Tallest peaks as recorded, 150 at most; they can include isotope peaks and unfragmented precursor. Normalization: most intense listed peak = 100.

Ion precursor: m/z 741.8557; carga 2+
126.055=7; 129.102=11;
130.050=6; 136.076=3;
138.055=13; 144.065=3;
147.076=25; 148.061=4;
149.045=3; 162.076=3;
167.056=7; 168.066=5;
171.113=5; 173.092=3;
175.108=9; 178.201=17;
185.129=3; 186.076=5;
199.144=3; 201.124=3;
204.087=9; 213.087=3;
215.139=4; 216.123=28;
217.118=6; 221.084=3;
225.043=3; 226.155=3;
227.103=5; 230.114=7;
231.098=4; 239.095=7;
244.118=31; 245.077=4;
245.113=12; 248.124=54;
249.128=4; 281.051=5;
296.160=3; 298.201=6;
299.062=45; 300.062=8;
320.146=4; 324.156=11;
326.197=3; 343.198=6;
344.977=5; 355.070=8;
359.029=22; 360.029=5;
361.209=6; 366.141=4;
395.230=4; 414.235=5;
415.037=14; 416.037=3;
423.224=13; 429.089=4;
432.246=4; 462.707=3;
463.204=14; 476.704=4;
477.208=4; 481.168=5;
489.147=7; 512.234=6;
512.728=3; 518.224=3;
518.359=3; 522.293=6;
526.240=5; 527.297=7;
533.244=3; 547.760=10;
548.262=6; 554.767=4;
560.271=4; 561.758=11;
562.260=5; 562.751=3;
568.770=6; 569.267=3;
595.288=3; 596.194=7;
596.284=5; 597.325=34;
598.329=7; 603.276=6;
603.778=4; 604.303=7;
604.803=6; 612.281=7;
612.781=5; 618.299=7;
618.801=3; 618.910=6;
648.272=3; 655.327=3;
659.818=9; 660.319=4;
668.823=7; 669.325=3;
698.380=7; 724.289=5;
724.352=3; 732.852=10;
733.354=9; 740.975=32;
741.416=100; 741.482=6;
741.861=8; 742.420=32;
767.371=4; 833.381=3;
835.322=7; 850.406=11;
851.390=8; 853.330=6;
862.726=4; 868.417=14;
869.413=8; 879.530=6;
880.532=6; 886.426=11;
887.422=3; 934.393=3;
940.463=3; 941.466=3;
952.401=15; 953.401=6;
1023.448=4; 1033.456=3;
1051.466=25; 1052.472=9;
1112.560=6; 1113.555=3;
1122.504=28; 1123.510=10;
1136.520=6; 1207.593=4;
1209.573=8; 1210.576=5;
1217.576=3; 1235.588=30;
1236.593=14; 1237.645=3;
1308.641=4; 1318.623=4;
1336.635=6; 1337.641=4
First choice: [Acetyl]-ADHDDKEVVALTQ [secure, 99%]
Modified residues: acetylation on the N-terminus
Monoisotopic mass: 1481.6998 Da
Precursor mass error: -2.0 ppm
Matched intensity: 32%
Backbone bonds with an ion: 10 of 12
Protein: Water stress and hypersensitive response domain-containing protein (LOC112276805, A9T7E0)
Protein positions: 2-14
Species: Physcomitrium patens
Assignments: 130.050 -> y1-NH3, 147.076 -> y1, 230.114 -> y2-H2O, 231.098 -> y2-NH3, 248.124 -> y2, 249.128 -> y2 13C, 343.198 -> y3-H2O, 361.209 -> y3, 366.141 -> b3, 414.235 -> y4-H2O, 432.246 -> y4, 476.704 -> b8^2, 477.208 -> b8^2 13C, 481.168 -> b4, 526.240 -> b9^2, 561.758 -> b10^2, 562.260 -> b10^2 13C, 596.194 -> b5, 618.299 -> b11^2, 618.801 -> b11^2 13C, 659.818 -> b12-H2O^2, 660.319 -> b12-H2O^2 13C, 668.823 -> b12^2, 669.325 -> b12^2 13C, 724.289 -> b6, 732.852 -> precursor-H2O^2, 733.354 -> precursor-H2O^2 13C, 741.861 -> precursor^2, 835.322 -> b7-H2O, 853.330 -> b7, 934.393 -> b8-H2O, 952.401 -> b8, 953.401 -> b8 13C, 1033.456 -> b9-H2O, 1051.466 -> b9, 1052.472 -> b9 13C, 1122.504 -> b10, 1123.510 -> b10 13C, 1207.593 -> a11, 1217.576 -> b11-H2O, 1235.588 -> b11, 1236.593 -> b11 13C, 1308.641 -> a12, 1318.623 -> b12-H2O, 1336.635 -> b12, 1337.641 -> b12 13C

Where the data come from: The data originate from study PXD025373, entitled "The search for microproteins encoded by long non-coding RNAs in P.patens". The biological source of the sample is Physcomitrium patens. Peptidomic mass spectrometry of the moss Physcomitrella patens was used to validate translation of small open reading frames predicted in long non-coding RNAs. Sample conditions: material: gametophore; extract: endogenous peptides. Proteolytic digestion was not part of the sample preparation. Mass spectrometer: Q Exactive HF. Fragmentation method: HCD.